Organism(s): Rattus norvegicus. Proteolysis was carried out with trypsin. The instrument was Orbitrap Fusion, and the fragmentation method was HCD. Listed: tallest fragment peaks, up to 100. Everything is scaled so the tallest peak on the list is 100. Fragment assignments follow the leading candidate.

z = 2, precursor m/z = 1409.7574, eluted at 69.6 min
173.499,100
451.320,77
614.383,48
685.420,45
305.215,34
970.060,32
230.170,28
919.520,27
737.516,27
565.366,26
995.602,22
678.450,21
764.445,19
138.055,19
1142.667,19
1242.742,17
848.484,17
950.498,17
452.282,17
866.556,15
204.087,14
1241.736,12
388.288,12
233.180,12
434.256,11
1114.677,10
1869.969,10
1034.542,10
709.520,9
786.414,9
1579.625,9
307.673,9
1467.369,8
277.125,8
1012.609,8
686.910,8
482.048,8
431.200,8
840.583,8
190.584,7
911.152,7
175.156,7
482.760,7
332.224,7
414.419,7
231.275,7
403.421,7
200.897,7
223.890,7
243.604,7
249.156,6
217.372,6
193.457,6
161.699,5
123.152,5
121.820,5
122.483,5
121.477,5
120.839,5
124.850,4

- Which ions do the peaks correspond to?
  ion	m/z
y1+ +K(+304.21)	451.320
y2+ +Y	614.383
y3+ +A	685.420
y4+ +Y	848.484
y5+ +A	919.520
y6+ +D	1034.542
b1+ +(+304.21)-K(+304.21)	737.516
b2+ +E	866.556
b3+ +E	995.602
b4+ +F	1142.667
b5+ +V	1241.736
b11++	950.498
a1+	709.520
a4+	1114.677
whole tag	305.215
b5+ isotope	1242.742

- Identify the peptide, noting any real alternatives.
  (+304.21)-K(+304.21)EEFVQESAQDAYAYK(+304.21) (very high, 99%)

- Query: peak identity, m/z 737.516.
  m/z 737.516 represents b1+, namely the first residue (K), charge 1+.